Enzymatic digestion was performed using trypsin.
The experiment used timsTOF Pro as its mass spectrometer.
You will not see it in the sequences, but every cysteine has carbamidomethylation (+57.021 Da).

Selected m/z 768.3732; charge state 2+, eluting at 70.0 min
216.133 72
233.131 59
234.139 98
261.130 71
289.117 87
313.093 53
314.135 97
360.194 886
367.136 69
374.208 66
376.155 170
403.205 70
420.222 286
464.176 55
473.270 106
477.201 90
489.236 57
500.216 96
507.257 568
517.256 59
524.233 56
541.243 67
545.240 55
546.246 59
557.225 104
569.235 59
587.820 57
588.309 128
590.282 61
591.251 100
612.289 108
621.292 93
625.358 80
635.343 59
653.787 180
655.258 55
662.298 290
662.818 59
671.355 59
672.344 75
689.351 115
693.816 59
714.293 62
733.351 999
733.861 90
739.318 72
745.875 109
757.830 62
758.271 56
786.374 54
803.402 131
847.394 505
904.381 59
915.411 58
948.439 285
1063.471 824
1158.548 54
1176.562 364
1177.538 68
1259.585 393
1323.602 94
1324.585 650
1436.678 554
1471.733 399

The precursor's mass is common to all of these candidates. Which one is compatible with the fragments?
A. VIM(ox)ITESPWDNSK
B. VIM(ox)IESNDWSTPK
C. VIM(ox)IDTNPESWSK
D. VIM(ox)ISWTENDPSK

Answer: C
Per candidate, the matched b and y ions number 7 for A, 11 for B, 15 for C and 7 for D.

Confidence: near certain
Peaks accounted for: 216.133 y2-H2O | 314.135 int. PES | 360.194 b3 | 376.155 int. M(ox)ID | 403.205 y3-NH3 | 420.222 y3 | 473.270 b4 | 477.201 int. M(ox)IDT | 489.236 int. IM(ox)ID | 500.216 int. PESW | 507.257 y4 | 588.309 b5 | 625.358 b6-CH4SO | 653.787 y11-NH3++ | 662.298 y11++ | 671.355 b6-H2O | 689.351 b6 | 733.351 y6 | 786.374 b7-NH3 | 803.402 b7 | 847.394 y7 | 948.439 y8 | 1063.471 y9 | 1158.548 y10-H2O | 1176.562 y10 | 1259.585 y11-CH4SO | 1323.602 y11 | 1436.678 y12